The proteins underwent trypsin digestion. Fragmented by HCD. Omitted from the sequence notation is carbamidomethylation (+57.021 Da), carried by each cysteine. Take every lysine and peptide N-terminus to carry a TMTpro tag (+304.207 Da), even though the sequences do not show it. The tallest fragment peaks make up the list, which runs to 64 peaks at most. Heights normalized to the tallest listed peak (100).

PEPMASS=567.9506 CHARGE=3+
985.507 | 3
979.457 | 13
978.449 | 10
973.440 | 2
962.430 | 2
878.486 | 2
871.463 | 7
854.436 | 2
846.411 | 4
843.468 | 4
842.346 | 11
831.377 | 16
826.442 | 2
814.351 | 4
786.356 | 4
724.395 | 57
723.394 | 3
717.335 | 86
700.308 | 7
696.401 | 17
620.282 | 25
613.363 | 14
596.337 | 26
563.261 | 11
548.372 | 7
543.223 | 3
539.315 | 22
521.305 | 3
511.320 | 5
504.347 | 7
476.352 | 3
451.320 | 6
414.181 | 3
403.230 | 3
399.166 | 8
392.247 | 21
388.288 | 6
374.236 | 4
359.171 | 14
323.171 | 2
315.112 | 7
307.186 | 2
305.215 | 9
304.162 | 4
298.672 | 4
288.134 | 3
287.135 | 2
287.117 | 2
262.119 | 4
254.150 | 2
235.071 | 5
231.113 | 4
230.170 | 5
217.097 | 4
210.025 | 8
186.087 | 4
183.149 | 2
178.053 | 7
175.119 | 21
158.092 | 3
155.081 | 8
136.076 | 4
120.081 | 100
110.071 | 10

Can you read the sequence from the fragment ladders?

The 3+ precursor at m/z 567.9506 corresponds to a neutral mass of 1700.830 Da.

Here is the y series, read from the C-terminus and starting from water plus a proton (19.018):
y1 175.119: +156.101 = R
y2 304.162: +129.043 = E
y3 403.230: +99.068 = V
y4 563.261: +160.031 = C(+57.02)
y5 620.282: +57.021 = G
y6 717.335: +97.053 = P
y7 831.377: +114.042 = N
y8 978.449: +147.072 = F
From the last y ion up to MH+: 723.39 = a gap of unknown composition

b-ion series, N-terminus onward, starting at 1.007 (a proton):
b1 392.247: +391.240 = S with the terminal +304.21
b2 539.315: +147.068 = F
b3 596.337: +57.022 = G
b4 724.395: +128.058 = Q
b5 871.463: +147.068 = F
b6 985.507: +114.044 = N

The spectrum matches SFGQFNPGCVER, whose calculated mass is 1700.827 Da.

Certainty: firm, 99%
What each peak is: 120.081 [imm. F] | 155.081 [internal PG] | 158.092 [y1-NH3] | 175.119 [y1] | 186.087 [internal GQ] | 262.119 [internal FN] | 287.135 [y2-NH3] | 304.162 [y2] | 305.215 [cleaved tag] | 315.112 [internal PGC] | 359.171 [y6++] | 392.247 [b1] | 403.230 [y3] | 414.181 [internal PGCV] | 511.320 [a2] | 521.305 [b2-H2O] | 539.315 [b2] | 543.223 [internal PGCVE] | 563.261 [y4] | 596.337 [b3] | 620.282 [y5] | 696.401 [a4] | 700.308 [y6-NH3] | 717.335 [y6] | 724.395 [b4] | 814.351 [y7-NH3] | 831.377 [y7] | 843.468 [a5] | 854.436 [b5-NH3] | 871.463 [b5] | 978.449 [y8] | 985.507 [b6]